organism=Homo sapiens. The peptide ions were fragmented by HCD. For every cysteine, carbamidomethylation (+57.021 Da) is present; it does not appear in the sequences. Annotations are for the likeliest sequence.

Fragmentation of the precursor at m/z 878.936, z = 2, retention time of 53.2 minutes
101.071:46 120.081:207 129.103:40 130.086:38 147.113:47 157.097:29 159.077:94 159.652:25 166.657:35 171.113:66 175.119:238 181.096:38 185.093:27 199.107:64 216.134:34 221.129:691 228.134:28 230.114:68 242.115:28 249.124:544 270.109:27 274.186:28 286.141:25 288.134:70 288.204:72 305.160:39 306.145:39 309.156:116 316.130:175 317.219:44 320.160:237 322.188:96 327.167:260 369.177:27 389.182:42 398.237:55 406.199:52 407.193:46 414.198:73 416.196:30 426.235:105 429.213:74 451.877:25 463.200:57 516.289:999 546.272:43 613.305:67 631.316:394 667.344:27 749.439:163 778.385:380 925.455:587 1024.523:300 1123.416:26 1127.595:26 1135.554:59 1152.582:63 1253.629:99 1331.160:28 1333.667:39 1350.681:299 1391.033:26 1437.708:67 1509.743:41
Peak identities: Q immonium = 101.07 | F immonium = 120.08 | int(SP-CO) = 157.10 | int(AS) = 159.08 | int(PT-CO) = 171.11 | y1+ = 175.12 | int(PT-H2O) = 181.10 | int(SP) = 185.09 | int(PT) = 199.11 | a2+ = 221.13 | int(QV) = 228.13 | int(TQ) = 230.11 | b2+ = 249.12 | y2+ = 274.19 | int(SPT) = 286.14 | int(FAS-H2O) = 288.13 | int(FAS) = 306.15 | int(PTQ-H2O) = 309.16 | b3+ = 320.16 | int(PTQ) = 327.17 | b4-H2O+ = 389.18 | b4+ = 407.19 | int(SPTQ) = 414.20 | int(PTQV) = 426.24 | y5+ = 516.29 | y6+ = 631.32 | y7+ = 778.39 | y8+ = 925.46 | y9+ = 1024.52 | y10-NH3+ = 1135.55 | y10+ = 1152.58 | y11+ = 1253.63 | y12+ = 1350.68 | y13+ = 1437.71
Best match: TFASPTQVFFN(deam)GANVR - almost certain
Modifications: deamidation on N11
Chemical formula: C80H117N21O24
Theoretical neutral mass: 1755.8580 Da
Intensity explained: 81%
Protein match: ATP synthase F(1) complex subunit delta, mitochondrial (ATP5F1D, P30049)
Residues: 41-56
Organism: Homo sapiens